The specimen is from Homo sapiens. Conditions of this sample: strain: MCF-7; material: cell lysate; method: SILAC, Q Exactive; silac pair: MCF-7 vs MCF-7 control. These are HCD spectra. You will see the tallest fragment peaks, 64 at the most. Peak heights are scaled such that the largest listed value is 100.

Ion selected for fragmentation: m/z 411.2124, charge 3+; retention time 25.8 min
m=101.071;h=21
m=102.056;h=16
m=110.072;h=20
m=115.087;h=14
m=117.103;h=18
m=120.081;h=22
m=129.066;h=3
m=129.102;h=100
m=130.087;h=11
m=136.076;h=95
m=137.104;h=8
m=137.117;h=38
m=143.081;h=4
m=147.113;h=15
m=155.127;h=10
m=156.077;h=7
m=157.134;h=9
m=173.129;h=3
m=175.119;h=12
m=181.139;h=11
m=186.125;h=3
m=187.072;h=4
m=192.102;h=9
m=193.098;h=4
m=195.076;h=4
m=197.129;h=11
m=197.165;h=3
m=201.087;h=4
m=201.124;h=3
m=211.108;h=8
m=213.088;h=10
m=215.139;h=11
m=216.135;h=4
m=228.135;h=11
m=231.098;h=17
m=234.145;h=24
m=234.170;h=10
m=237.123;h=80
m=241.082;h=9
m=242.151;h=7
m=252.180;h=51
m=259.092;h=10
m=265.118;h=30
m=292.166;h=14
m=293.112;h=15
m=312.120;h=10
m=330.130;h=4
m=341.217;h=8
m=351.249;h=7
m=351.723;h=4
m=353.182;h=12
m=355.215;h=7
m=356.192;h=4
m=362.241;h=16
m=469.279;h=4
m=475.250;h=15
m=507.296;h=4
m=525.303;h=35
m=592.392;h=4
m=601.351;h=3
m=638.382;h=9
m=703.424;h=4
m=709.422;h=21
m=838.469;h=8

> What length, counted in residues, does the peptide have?
Length: 10 residues.

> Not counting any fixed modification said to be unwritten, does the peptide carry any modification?
None.

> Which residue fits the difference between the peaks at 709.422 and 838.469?
Observed 129.047, residue mass 129.043, matched to glutamate (E).

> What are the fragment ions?
y1 at 147.113, y2 at 234.145, y3 at 362.241, y4 at 525.303, y5 at 638.382, y6 at 709.422, y6 2+ at 355.215, y7 at 838.469, b2 at 265.118, y1-H2O at 129.102, y1-NH3 at 130.087, y2-H2O at 216.135, y4-H2O at 507.296, y8-H2O 2+ at 475.250, a2 at 237.123, int(EEA-H2O) at 312.120, int(EEA) at 330.130, imm E at 102.056, imm Y at 136.076

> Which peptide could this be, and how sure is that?
TYEEALYKSK
Certainty: 0.99
Competing matches: none

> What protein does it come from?
Anterior gradient protein 2 homolog (AGR2, O95994), residues 57 to 66.